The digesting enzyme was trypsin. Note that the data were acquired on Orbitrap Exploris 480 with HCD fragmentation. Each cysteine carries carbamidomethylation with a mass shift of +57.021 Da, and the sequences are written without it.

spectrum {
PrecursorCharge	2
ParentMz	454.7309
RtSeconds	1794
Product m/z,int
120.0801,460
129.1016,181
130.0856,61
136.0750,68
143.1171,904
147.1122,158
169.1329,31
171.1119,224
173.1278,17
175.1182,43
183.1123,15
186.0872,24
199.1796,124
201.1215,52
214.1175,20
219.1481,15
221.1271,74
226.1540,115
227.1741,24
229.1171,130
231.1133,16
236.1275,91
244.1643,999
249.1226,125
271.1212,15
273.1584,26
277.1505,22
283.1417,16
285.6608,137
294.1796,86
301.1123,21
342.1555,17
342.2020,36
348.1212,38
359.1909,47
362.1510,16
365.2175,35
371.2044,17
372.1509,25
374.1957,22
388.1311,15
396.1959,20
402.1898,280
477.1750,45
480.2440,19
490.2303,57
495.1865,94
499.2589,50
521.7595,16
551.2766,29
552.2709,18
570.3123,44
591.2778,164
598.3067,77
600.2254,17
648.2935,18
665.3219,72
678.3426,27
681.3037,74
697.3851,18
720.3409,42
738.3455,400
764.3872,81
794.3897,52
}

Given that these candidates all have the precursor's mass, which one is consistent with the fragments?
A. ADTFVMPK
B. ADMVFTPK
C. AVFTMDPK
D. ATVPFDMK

(C)

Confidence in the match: high
Peak annotations: imm. F at 120.0801 | y1-H2O at 129.1016 | y1-NH3 at 130.0856 | a2 at 143.1171 | y1 at 147.1122 | b2 at 171.1119 | int FT-CO at 221.1271 | y2-H2O at 226.1540 | int FT-H2O at 231.1133 | y2 at 244.1643 | int FT at 249.1226 | int TMD at 348.1212 | y3 at 359.1909 | y4 at 490.2303 | int FTMD at 495.1865 | y5 at 591.2778 | y6-H2O at 720.3409 | y6 at 738.3455